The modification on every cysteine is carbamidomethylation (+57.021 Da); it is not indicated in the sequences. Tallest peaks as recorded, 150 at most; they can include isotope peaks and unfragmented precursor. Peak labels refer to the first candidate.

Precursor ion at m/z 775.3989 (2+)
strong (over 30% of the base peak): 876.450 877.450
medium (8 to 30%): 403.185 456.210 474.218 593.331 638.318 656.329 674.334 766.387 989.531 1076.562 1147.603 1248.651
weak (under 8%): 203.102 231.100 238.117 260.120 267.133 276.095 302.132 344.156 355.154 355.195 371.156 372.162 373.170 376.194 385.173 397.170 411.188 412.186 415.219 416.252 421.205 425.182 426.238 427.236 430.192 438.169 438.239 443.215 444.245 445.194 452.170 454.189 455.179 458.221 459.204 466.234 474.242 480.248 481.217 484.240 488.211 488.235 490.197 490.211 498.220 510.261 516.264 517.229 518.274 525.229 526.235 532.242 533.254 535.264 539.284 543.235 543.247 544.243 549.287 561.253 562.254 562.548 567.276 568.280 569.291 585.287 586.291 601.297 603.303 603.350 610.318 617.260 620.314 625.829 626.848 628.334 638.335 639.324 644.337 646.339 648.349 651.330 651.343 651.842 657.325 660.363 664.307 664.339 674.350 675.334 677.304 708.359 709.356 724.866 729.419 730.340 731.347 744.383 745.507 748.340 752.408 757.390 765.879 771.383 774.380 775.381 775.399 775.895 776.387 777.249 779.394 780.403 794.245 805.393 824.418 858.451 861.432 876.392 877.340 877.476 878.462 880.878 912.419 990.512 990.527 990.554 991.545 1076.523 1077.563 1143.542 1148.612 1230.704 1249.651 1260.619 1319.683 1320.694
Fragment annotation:
593.331	y5
708.359	y6 +D
779.394	y7 +A
876.450	y8 +P
989.531	y9 +I
1076.562	y10 +S
1147.603	y11 +A
1248.651	y12 +T
1319.683	y13 +A
724.866	y14 2+ +E
231.100	b2 +TE
302.132	b3 +A
403.185	b4 +T
474.218	b5 +A
561.253	b6 +S
674.334	b7 +I
771.383	b8 +P
651.343	y13-H2O 2+
651.842	y13-NH3 2+
385.173	b4-H2O
456.210	b5-H2O
543.235	b6-H2O
656.329	b7-H2O
824.418	b9-H2O
1143.542	b12-H2O
203.102	a2
533.254	a6
646.339	a7
766.387	prec-H2O 2+
373.170	EATA internal
601.297	PADGFL internal
544.243	b6-H2O M+1
562.254	b6 M+1
675.334	b7 M+1
709.356	y6 M+1
780.403	y7 M+1
877.450	y8 M+1
990.527	y9 M+1
1077.563	y10 M+1
1148.612	y11 M+1
1249.651	y12 M+1
1320.694	y13 M+1
Call: TEATASIPADGFLEK
Match probability: 0.90
PTMs: none; Error: +10.4 ppm; Matched intensity: 63%; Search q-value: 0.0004; Observed mass: 1548.783 Da

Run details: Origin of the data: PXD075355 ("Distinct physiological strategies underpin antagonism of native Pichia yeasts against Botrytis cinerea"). Species listed for the study: Pichia kudriavzevii and Pichia kluyveri. Sample details: material: cells from culture; treatment: mono-culture. Proteolytic enzyme: trypsin. Acquired on timsTOF Pro.